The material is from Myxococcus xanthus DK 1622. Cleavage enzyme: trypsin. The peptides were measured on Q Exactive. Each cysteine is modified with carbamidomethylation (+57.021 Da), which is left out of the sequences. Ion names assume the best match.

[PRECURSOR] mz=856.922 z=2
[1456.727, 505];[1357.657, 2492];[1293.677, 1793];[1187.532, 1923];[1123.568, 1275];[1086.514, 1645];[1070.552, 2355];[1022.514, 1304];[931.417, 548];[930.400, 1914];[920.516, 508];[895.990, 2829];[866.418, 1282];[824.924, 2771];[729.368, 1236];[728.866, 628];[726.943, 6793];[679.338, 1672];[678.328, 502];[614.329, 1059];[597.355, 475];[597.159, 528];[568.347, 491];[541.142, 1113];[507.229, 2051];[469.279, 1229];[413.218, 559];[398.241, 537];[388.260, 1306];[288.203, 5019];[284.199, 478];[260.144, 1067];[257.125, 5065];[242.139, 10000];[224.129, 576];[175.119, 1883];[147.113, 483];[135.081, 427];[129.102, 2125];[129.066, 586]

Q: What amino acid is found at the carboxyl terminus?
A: R = arginine.

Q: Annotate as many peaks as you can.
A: {"y1 +R": 175.119, "y2 +L": 288.203, "y6": 678.328, "y8 +HD": 930.400, "y10 +GV": 1086.514, "y13 +GLT": 1357.657, "y13^2": 679.338, "y14 +V": 1456.727, "y14^2": 728.866, "b2 +GA": 129.066, "b3 +Q": 257.125, "b5 +VG": 413.218, "y6-64": 614.329, "y8-64": 866.418, "p-64^2": 824.924, "int. QVGL": 398.241}

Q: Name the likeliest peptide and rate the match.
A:
#1 GAQVGLTGVHDAGM[Oxidation]DLR	confident

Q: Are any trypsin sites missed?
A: Zero.